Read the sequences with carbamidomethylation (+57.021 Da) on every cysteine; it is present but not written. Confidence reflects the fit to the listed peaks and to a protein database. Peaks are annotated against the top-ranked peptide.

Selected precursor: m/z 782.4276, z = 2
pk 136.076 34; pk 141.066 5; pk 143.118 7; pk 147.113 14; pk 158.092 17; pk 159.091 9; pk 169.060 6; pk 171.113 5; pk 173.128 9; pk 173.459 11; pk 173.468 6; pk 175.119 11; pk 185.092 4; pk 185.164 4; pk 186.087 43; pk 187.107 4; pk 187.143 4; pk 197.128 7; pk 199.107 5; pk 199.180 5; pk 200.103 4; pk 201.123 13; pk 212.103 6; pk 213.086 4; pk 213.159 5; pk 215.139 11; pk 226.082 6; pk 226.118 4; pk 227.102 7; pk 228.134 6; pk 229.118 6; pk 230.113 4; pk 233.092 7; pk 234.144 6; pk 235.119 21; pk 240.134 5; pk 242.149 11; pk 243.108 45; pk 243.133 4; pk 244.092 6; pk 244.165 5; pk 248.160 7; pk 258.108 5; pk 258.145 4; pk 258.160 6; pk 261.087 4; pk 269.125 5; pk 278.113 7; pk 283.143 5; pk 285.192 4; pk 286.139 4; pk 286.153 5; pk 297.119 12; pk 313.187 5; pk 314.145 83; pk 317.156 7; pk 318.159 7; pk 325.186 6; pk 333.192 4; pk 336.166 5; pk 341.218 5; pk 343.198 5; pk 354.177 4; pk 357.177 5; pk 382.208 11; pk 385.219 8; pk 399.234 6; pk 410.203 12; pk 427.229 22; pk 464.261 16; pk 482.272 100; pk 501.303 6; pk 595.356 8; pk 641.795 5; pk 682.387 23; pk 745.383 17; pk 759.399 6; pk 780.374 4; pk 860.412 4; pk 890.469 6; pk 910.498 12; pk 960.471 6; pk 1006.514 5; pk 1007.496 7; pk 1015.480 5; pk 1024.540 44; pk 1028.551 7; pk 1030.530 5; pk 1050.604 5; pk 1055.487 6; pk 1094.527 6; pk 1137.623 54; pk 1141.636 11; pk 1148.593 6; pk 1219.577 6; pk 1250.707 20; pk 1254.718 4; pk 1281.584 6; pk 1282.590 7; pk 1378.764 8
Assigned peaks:
  147.113 y(1)+
  248.160 y(2)+
  385.219 y(3)+
  482.272 y(4)+
  595.356 y(5)+
  682.387 y(6)+
  910.498 y(8)+
  1024.540 y(9)+
  1137.623 y(10)+
  1250.707 y(11)+
  1378.764 y(13)+
  186.087 b(2)+
  243.108 b(3)+
  314.145 b(4)+
  427.229 b(5)+
  464.261 y(4)-H2O+
  169.060 b(2)-NH3+
  226.082 b(3)-NH3+
  297.119 b(4)-NH3+
  410.203 b(5)-NH3+
  158.092 a(2)+
  286.153 a(4)+
  399.234 a(5)+
  173.128 int SL-CO
  187.107 int VS
  200.103 int AGA
  201.123 int SL
  228.134 int IN
  229.118 int EV
  235.119 int PH
  242.149 int GAI
  244.092 int NE
  313.187 int AGAI
  336.166 int PHT
  341.218 int IIN
  357.177 int INE
Best hit: NAGAIINEVSLPHTK (near certain)
Modifications: none | Monoisotopic mass: 1562.8417 Da | Precursor error: -0.6 ppm | Explained intensity: 62% | Bond coverage: 12 of 14 | Residues whose order the peaks leave open: N1-A2, E8-V9

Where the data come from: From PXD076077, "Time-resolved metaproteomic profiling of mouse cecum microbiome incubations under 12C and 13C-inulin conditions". Digestion protease: trypsin. Precursors were fragmented using HCD; instrument: Orbitrap Fusion.